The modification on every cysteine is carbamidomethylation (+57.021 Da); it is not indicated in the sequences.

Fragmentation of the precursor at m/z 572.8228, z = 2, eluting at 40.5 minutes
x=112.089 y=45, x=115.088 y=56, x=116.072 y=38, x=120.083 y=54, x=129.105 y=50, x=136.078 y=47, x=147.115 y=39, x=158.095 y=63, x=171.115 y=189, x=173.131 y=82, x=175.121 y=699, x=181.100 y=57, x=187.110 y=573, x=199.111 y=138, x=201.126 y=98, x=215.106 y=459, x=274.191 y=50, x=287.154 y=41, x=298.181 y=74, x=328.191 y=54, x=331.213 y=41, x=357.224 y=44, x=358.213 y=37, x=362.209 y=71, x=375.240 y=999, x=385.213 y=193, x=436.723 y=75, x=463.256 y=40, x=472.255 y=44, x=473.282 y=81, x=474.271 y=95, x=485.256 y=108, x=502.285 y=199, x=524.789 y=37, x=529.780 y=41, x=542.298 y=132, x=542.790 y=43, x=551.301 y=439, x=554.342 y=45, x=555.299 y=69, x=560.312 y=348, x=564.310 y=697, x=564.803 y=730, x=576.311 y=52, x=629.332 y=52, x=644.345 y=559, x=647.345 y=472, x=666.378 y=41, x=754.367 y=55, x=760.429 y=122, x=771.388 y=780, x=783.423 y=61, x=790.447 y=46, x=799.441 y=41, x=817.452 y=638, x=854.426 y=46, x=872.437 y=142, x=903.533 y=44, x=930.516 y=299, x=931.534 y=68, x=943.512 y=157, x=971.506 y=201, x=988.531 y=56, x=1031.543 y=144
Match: DVIGISPTGTGK 99%
PTMs: none
Formula: C49H85N13O18
Calculated monoisotopic mass: 1143.6136 Da
Matched intensity: 35%
Neutral mass: 1143.631 Da
Residues the ladder does not order: D1-V2, G9-G11
Assigned peaks:
| m/z | ion |
|---|---|
| 129.11 | y1-H2O |
| 147.12 | y1 |
| 187.11 | a2 |
| 215.11 | b2 |
| 298.18 | ISP internal |
| 328.19 | b3 |
| 362.21 | y4 |
| 385.21 | b4 |
| 463.26 | y5 |
| 542.30 | y6-H2O |
| 560.31 | y6 |
| 564.31 | precursor-NH3²⁺ |
| 629.33 | y7-H2O |
| 647.35 | y7 |
| 760.43 | y8 |
| 799.44 | y9-H2O |
| 817.45 | y9 |

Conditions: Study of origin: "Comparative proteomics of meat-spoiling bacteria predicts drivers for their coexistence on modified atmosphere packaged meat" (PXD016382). The digest was prepared with trypsin. Data were collected with HCD fragmentation on Q Exactive HF-X.